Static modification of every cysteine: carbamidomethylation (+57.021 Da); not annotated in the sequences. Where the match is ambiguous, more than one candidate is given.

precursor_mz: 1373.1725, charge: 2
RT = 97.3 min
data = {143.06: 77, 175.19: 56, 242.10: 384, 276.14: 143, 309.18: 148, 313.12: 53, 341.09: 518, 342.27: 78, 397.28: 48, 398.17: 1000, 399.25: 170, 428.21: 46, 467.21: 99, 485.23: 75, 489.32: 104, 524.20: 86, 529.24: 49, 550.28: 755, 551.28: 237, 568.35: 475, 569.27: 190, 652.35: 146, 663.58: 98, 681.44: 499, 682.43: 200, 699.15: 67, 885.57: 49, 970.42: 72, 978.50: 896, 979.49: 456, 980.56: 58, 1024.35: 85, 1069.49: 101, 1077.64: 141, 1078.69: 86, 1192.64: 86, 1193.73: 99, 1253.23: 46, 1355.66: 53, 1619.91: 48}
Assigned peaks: 398.17 b(4) | 978.50 y(8) | 341.09 b(3) | 681.44 b(7)-H2O | 568.35 b(6)-H2O | 979.49 y(8) isotope | 242.10 b(2) | 682.43 b(7)-H2O isotope | 569.27 b(6)-H2O isotope | 399.25 b(4) isotope | 652.35 y(5) | 276.14 y(2) | 1077.64 y(9) | 489.32 y(4) | 467.21 b(5)-H2O | 1192.64 y(10) | 1078.69 y(9) isotope | 1024.35 y(18)++ | 143.06 b(1) | 485.23 b(5) | 970.42 b(10) | 175.19 y(1) | 1355.66 y(11) | 313.12 a(3) | 1619.91 y(13)
Assignment: (carb)-VVVGSTLPSSGVTYYDVPNDYNVTR, 90%
Molecular formula: C121H185N31O42
Precursor mass error: +0.4 ppm
Share of listed intensity explained: 76%
Bonds covered: 16 of 24
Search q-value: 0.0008
From protein: DUF1236 domain-containing protein (BK022_06895, A0A1S1P7H2)
Position in protein: 88-112
Precursor neutral mass: 2744.330 Da

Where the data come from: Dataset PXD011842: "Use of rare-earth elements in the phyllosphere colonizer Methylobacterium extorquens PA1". The sample was taken from Methylorubrum extorquens PA1. Digested with trypsin. Acquired on Orbitrap Fusion with HCD. The fragment scans are low resolution (about ±0.5 m/z).